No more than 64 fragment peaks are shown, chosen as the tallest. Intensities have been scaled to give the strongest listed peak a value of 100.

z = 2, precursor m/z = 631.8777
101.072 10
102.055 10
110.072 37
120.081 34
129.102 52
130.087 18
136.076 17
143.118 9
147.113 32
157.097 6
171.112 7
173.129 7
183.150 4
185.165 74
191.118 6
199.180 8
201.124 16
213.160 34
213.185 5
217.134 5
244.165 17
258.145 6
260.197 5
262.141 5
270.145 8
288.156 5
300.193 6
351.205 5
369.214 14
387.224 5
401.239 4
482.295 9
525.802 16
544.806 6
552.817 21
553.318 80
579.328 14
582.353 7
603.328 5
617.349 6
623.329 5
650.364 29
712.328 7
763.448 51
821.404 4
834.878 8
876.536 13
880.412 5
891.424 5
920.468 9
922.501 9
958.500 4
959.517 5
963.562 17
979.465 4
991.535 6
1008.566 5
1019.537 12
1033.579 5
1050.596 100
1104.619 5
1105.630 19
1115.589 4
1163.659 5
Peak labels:
147.113	y(1)+ +K
579.328	y(4)+ +FRE
650.364	y(5)+ +A
763.448	y(6)+ +L
876.536	y(7)+ +I
963.562	y(8)+ +S
1050.596	y(9)+ +S
525.802	y(9)++
582.353	y(10)++ +I
213.160	b(2)+ +VI
300.193	b(3)+ +S
387.224	b(4)+ +S
129.102	y(1)-H2O+
130.087	y(1)-NH3+
258.145	y(2)-H2O+
1033.579	y(9)-NH3+
369.214	b(4)-H2O+
482.295	b(5)-H2O+
185.165	a(2)+
173.129	internal IS-CO
201.124	internal IS
270.145	internal ISS-H2O
288.156	internal ISS
401.239	internal ISSI
102.055	Imm-E
120.081	Imm-F
Best hit: VISSILAFREK
Reliability: 99%
Modified residues: none; Precursor mass error: +1.1 ppm; Backbone bonds with an ion: 8 of 10; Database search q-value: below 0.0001; From protein: Aminoacylase-1 (Acy1, Q99JW2); Location: 222-232; Species: Mus musculus; Measured neutral mass: 1261.741 Da; Order not fixed by the main ion series: F8-E10

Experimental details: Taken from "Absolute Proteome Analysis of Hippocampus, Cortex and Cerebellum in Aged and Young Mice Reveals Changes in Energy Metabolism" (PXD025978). Species sampled: Mus musculus. Recorded for this sample: strain: C57BL/10J; extract: SDS lysate, MED FASP LysC and trypsin digest. The protein sample was treated with trypsin for digestion. Data were collected with HCD fragmentation on Q Exactive HF.